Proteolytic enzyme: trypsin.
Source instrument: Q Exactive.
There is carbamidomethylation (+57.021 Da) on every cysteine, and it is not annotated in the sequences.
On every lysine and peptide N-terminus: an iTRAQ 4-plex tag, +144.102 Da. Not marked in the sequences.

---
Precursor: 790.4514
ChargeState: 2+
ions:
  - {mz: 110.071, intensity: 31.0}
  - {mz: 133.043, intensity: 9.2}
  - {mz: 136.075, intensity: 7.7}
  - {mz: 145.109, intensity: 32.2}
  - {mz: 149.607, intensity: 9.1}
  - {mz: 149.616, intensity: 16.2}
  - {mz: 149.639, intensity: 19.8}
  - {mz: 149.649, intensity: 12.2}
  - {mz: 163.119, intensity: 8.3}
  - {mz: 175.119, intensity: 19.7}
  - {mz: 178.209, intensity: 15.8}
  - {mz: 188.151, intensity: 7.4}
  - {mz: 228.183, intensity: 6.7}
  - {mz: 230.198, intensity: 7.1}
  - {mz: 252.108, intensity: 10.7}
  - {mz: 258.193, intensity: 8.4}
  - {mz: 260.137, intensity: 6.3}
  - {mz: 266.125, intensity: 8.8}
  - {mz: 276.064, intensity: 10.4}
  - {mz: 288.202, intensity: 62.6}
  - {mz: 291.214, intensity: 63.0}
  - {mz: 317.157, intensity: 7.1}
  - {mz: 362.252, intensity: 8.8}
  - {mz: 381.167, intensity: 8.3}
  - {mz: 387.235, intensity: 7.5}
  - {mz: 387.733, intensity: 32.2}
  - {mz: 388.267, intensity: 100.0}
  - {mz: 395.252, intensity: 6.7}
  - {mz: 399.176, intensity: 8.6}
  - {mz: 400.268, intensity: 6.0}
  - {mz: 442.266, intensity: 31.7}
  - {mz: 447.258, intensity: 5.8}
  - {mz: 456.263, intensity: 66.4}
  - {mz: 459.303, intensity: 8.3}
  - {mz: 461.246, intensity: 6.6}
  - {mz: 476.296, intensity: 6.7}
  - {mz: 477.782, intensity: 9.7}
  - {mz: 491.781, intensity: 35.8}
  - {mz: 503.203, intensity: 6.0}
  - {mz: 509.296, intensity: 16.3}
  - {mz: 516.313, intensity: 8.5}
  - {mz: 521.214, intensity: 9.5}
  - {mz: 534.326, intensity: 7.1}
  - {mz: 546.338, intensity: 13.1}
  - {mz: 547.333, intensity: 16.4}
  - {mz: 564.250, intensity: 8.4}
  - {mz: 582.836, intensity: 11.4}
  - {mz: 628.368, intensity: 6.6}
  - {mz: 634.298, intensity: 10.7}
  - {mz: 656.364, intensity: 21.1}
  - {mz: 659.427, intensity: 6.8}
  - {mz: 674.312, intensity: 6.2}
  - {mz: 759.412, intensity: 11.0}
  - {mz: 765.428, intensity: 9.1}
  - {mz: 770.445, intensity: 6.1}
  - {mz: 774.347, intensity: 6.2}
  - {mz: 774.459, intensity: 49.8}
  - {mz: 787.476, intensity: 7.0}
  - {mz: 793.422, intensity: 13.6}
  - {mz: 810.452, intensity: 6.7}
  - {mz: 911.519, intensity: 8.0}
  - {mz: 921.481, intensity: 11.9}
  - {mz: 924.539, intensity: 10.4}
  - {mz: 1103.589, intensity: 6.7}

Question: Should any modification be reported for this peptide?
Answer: No modification to report.

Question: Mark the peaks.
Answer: 291.21 (y1+ +K); 388.27 (y2+ +P); 459.30 (y3+ +A); 546.34 (y4+ +S); 659.43 (y5+ +L); 787.48 (y6+ +Q); 924.54 (y7+ +H); 258.19 (b1+ +L); 395.25 (b2+ +H); 509.30 (b3+ +N); 656.36 (b4+ +F); 793.42 (b5+ +H); 921.48 (b6+ +Q); 461.25 (b6++); 770.45 (y6-NH3+); 1103.59 (b8-H2O+); 230.20 (a1+); 628.37 (a4+); 765.43 (a5+); 399.18 (internal HNF); 110.07 (Imm-H); 145.11 (cleaved tag)

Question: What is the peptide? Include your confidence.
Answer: LHNFHQLSAPK (very strong, 99%)